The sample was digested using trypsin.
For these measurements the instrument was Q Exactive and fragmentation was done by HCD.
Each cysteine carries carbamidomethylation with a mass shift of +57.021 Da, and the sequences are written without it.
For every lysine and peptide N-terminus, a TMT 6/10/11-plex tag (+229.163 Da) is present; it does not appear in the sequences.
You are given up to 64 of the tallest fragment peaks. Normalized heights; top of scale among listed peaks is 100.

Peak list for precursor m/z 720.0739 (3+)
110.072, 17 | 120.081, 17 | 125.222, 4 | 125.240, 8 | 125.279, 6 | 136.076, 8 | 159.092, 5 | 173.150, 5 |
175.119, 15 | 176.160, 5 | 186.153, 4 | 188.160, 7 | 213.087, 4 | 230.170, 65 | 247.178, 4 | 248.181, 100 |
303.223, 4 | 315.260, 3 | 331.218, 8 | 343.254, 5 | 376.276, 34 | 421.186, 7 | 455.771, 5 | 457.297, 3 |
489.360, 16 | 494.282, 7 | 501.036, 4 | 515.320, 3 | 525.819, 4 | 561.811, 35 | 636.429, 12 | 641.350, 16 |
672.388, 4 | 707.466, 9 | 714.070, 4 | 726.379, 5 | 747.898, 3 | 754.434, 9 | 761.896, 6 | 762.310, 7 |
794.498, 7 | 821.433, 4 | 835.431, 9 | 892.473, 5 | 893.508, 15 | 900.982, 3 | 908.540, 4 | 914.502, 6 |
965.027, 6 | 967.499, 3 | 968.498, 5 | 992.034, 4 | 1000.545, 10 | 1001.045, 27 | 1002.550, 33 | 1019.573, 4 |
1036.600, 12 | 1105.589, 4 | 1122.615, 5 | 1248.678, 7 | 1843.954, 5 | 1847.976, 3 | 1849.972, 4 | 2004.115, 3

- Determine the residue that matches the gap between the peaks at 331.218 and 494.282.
  With a residue mass of 163.063, tyrosine (Y) matches the gap of 163.064.

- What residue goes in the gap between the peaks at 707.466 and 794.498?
  A gap of 87.032 fits serine (S), residue mass 87.032.

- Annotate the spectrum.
  y1+ +K at 376.276, y2+ +L at 489.360, y3+ +F at 636.429, y4+ +A at 707.466, y5+ +S at 794.498, y6+ +N at 908.540, y7+ +Q at 1036.600, y9+ +PD at 1248.678, y13++ at 914.502, b1+ +T at 331.218, b2+ +Y at 494.282, b3+ +F at 641.350, b4+ +I at 754.434, b5++ +R at 455.771, b7+ +PD at 1122.615, b7++ at 561.811, b10++ +QNS at 726.379, b11++ +A at 761.896, b12++ +F at 835.431, y7-NH3+ at 1019.573, b5-NH3+ at 893.508, b7-NH3+ at 1105.589, a1+ at 303.223, prec-H2O+++ at 714.070, Imm-F at 120.081, Imm-Y at 136.076, whole tag at 230.170

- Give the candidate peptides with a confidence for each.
  TYFIRPDQNSAFLK (prob. 0.99)